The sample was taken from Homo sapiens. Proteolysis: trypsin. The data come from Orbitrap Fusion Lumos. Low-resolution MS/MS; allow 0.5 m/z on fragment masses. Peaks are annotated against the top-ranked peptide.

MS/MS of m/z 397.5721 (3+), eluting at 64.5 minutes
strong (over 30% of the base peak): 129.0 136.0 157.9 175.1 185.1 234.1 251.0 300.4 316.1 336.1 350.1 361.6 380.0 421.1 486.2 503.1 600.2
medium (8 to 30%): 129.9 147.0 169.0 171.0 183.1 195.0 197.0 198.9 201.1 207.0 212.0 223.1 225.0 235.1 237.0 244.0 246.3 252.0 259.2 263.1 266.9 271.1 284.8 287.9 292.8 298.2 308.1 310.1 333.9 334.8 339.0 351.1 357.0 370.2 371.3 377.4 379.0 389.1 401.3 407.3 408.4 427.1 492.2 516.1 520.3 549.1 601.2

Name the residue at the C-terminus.
It is arginine (R).

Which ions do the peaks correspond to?
ion	m/z
y1+ +R	175.1
y3+ +TL	389.1
y4+ +N	503.1
y5+ +P	600.2
y5++	300.4
y6++ +A	336.1
b2+ +LH	251.0
b3+ +V	350.1
b5+ +AV	520.3
b4+ or y8++	421.1
b3+ isotope	351.1

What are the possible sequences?
LHVAVAPNTLR
ID confidence: 99%

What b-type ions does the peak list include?
b2, b3 and b5.

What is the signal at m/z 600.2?
m/z 600.2 is identified as y5+, representing the last 5 residues (PNTLR), charge 1+.